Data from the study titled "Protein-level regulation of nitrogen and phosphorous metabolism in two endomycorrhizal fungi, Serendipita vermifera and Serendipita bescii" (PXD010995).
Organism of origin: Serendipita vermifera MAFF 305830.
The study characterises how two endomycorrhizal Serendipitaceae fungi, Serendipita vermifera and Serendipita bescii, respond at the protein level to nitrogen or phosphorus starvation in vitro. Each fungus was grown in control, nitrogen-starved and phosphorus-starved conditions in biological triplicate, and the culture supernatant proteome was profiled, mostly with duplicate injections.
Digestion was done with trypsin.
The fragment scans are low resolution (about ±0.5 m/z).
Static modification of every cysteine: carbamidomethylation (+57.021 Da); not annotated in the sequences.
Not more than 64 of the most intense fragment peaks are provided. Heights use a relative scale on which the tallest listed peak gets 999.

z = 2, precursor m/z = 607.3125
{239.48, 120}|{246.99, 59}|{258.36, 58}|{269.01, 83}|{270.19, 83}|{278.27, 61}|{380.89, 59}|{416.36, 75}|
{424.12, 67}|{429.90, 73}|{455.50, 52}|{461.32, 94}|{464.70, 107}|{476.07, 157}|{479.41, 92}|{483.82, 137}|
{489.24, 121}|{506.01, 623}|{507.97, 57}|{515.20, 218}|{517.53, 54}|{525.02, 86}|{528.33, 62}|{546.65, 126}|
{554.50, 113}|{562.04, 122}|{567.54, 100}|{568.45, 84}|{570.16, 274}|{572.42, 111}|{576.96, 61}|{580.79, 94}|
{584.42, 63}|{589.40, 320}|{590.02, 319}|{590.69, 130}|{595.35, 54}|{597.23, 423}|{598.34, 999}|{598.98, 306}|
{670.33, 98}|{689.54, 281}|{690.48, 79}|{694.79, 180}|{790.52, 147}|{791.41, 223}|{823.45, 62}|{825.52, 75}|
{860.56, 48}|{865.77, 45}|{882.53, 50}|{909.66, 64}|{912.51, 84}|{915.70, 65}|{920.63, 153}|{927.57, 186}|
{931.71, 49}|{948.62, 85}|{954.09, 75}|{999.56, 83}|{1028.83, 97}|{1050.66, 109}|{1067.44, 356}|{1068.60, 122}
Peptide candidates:
  GQTHTVNSLEK, 0.99
Mods: none
Molecular formula: C50H84N16O19
Monoisotopic mass: 1212.6099 Da
Mass error: +0.5 ppm
Share of listed intensity explained: 43%
Bond coverage: 7 of 10
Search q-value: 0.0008
From protein: Uncharacterized protein (M408DRAFT_330541, A0A0C2WJX6)
Location: 132-142
Organism: Serendipita vermifera
Order not shown by the fragments: G1-Q2, N7-S8, L9-E10
Assigned peaks:
258.36,y2-H2O+
269.01,b3-H2O+
424.12,b4+
506.01,y9-H2O++
572.42,y5-H2O+
590.02,y5+
598.34,p-H2O++
689.54,y6+
690.48,y6+ iso1
790.52,y7+
825.52,b8+
909.66,y8-H2O+
920.63,b9-H2O+
927.57,y8+
1028.83,y9+
1050.66,b10-NH3+
1067.44,b10+
1068.60,b10+ iso1